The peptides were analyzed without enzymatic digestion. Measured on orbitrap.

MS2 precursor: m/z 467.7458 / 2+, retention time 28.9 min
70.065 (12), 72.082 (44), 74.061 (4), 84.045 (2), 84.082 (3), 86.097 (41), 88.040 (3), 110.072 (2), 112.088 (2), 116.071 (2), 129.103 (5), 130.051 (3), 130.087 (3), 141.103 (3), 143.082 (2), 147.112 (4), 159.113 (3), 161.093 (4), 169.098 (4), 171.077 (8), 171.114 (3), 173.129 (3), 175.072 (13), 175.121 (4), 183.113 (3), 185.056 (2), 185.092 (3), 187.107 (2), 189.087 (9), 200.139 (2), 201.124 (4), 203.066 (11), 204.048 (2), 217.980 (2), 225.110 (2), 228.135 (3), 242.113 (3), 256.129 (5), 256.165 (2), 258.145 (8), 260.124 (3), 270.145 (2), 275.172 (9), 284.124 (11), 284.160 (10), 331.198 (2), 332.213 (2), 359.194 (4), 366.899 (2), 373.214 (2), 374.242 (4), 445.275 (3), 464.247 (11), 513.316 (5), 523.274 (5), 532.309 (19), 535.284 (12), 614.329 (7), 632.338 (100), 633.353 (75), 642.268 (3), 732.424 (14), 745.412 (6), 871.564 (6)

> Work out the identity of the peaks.
633.353 = y6+ | 72.082 = immonium V | 532.309 = y5+ | 732.424 = y7+ | 175.072 = a2+ | 203.066 = b2+ | 284.124 = b3-H2O+ | 189.087 = int TS | 275.172 = y2+ | 171.077 = int TS-H2O | 258.145 = y2-NH3+ | 129.103 = y1-H2O+ | 169.098 = int SV-H2O | 74.061 = immonium T | 161.093 = int TS-CO | 201.124 = int VT | 359.194 = int VTSA | 374.242 = y3+ | 147.112 = y1+ | 445.275 = y4+ | 173.129 = int VT-CO | 260.124 = int TSA | 159.113 = int SV-CO | 130.087 = y1-NH3+ | 88.040 = a1+ | 183.113 = int VT-H2O | 84.082 = immonium K-NH3 | 171.114 = int AV | 228.135 = int VQ | 242.113 = int TSA-H2O | 84.045 = immonium Q-NH3 | 185.056 = b2-H2O+ | 187.107 = int SV | 200.139 = int VQ-CO

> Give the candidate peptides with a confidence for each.
DSVTSAVQK
Probability: 0.99